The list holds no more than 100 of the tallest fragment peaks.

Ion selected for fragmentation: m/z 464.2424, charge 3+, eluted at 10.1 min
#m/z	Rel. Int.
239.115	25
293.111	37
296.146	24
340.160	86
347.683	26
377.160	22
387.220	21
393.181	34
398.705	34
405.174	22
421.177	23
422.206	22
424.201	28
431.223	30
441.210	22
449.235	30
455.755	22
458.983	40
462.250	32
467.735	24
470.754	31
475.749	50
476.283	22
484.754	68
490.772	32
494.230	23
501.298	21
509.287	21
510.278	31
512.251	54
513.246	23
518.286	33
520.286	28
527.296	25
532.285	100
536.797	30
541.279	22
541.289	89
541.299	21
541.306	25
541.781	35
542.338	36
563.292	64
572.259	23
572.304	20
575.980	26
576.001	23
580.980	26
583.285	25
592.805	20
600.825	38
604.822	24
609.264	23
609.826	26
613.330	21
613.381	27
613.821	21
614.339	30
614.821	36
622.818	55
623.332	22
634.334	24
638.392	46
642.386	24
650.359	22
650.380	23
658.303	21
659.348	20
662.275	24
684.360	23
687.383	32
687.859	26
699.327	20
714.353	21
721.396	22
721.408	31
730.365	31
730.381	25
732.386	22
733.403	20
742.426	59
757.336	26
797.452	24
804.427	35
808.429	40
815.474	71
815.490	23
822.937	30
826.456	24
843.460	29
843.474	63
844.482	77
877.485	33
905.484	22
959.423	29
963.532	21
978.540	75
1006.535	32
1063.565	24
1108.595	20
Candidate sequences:
1. THTTAASARALYQ (99%)
Calculated mass: 1389.7001 Da
Mass error: +3.8 ppm
Share of listed intensity explained: 25%
Bonds covered: 11 of 12
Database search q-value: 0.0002
Organism: Mus musculus
Order not fixed by the main ion series: T1-H2
What each peak is:
mz,ion
532.285,b11-H2O(2+)
541.289,b11(2+)
340.160,b3
484.754,b10(2+)
622.818,b12(2+)
512.251,b5
475.749,y9(2+)
808.429,y7
293.111,y2-NH3
449.235,b9(2+)
239.115,b2
583.285,b6
1063.565,b11-H2O
494.230,b5-H2O
441.210,b4
650.359,y5
721.396,y6
613.821,b12-H2O(2+)

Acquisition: The origin of the sample is Mus musculus. Sample details: material: liver; extract: endogenous peptide extract. The peptides were measured without protease digestion. The data come from timsTOF HT.